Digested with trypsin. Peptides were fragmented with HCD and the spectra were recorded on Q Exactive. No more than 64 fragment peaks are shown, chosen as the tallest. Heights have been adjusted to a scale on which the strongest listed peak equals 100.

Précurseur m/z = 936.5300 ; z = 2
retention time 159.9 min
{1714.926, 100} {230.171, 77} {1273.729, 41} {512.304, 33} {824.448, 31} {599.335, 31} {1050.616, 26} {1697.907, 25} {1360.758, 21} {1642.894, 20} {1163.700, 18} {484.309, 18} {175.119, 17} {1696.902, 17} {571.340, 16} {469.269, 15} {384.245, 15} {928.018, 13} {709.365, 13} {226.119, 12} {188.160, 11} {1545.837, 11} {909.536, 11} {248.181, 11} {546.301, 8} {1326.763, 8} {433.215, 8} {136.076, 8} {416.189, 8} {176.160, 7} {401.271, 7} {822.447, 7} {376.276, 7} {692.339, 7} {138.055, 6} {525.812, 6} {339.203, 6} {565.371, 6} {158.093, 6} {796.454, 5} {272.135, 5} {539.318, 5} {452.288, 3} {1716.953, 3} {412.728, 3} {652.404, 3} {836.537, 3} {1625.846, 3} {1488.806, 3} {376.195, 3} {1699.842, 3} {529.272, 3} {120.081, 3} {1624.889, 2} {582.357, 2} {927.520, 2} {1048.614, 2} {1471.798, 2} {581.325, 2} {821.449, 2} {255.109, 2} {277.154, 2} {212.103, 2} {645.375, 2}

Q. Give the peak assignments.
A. {"175.12": "y1", "376.20": "y3", "433.22": "y4", "546.30": "y5", "709.37": "y6", "822.45": "y7", "1048.61": "y9", "1273.73": "y11", "1360.76": "y12", "1488.81": "y13", "1545.84": "y14", "384.25": "b2", "512.30": "b3", "599.34": "b4", "824.45": "b6", "1050.62": "b8", "1163.70": "b9", "1326.76": "b10", "158.09": "y1-NH3", "272.14": "y2-NH3", "416.19": "y4-NH3", "529.27": "y5-NH3", "692.34": "y6-NH3", "1471.80": "y13-NH3", "581.33": "b4-H2O", "484.31": "a3", "571.34": "a4", "796.45": "a6", "927.52": "p-H2O++", "928.02": "p-NH3++", "226.12": "PQ internal", "277.15": "IY internal", "339.20": "PQL internal", "452.29": "PQLL internal", "565.37": "PQLLI internal", "136.08": "immonium Y", "230.17": "cleaved tag"}

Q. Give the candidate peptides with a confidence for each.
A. [+229.1629]-PGQSPQLLIYLGSNR
Reliability: 0.99

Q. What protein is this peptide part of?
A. Immunoglobulin kappa variable 2D-28 (IGKV2D-28, P01615), residues 65 to 79.